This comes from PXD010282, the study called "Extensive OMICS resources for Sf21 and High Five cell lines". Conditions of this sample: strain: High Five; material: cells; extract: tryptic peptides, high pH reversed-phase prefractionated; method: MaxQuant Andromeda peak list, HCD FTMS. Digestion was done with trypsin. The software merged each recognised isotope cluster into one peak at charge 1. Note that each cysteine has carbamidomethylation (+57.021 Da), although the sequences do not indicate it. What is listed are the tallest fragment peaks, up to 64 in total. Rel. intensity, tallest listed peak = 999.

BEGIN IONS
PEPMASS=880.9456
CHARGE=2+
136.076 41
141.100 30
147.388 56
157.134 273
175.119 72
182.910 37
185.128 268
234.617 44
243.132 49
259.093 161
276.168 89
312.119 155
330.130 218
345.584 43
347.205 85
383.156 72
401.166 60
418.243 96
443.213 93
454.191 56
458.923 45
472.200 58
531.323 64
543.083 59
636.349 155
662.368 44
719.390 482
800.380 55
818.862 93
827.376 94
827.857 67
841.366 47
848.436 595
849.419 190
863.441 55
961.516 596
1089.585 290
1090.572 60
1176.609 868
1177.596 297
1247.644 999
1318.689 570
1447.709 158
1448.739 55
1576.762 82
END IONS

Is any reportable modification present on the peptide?
Negative.

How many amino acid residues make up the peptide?
Length: 17 residues.

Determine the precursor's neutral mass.
1759.877 Da, where the mass equals 2 times (m/z − 1.00728).

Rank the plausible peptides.
AIEEAASQIEGMLAATR [near certain]

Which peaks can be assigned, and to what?
157.13 a2+ | 175.12 y1+ | 185.13 b2+ | 243.13 int. IE | 259.09 int. EE | 276.17 y2+ | 312.12 int. EEA-H2O | 330.13 int. EEA | 347.21 y3+ | 401.17 int. EEAA | 418.24 y4+ | 443.21 b4+ | 531.32 y5+ | 662.37 y6+ | 719.39 y7+ | 800.38 b8+ | 848.44 y8+ | 961.52 y9+ | 1089.59 y10+ | 1176.61 y11+ | 1247.64 y12+ | 1318.69 y13+ | 1447.71 y14+ | 1576.76 y15+